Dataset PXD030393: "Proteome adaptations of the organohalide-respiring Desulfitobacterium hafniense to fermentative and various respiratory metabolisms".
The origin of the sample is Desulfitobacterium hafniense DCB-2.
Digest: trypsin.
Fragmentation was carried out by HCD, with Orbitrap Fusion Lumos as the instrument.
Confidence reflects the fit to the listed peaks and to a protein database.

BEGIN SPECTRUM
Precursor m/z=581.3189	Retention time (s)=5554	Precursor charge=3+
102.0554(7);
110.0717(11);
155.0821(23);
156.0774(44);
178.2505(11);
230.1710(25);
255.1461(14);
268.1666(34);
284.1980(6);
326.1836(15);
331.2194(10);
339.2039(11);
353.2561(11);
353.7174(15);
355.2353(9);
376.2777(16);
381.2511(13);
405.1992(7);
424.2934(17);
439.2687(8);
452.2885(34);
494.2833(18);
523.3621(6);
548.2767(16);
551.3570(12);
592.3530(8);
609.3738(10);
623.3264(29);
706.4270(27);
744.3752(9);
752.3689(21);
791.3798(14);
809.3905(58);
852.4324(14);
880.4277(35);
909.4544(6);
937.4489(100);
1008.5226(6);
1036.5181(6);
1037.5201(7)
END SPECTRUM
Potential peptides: {"(tmt)-TYEEGAGVPGLIAVH": 0.99}
Mods: a TMT 6/10/11-plex tag on the N-terminus
Calculated mass: 1740.9249 Da
Error: +5.7 ppm
Cleavages seen: 13 of 14
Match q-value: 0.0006
Taxon: Desulfitobacterium hafniense
Peptide ends: one end was not made by the enzyme
Order taken from the database: G10-L11
Fragment annotation:
102.0554	Imm-E
110.0717	Imm-H
155.0821	internal PG
156.0774	y1
230.1710	whole tag
255.1461	y2
268.1666	internal PGL
284.1980	internal GLI
326.1836	y3
331.2194	b1
353.7174	y7 2+
355.2353	internal GLIA
381.2511	internal PGLI
439.2687	y4
452.2885	internal PGLIA
494.2833	b2
551.3570	internal PGLIAV
609.3738	y6
623.3264	b3
706.4270	y7
752.3689	b4
791.3798	b5-H2O
809.3905	b5
852.4324	a6
880.4277	b6
909.4544	a7
937.4489	b7
1008.5226	a8
1036.5181	b8
1037.5201	b8 13C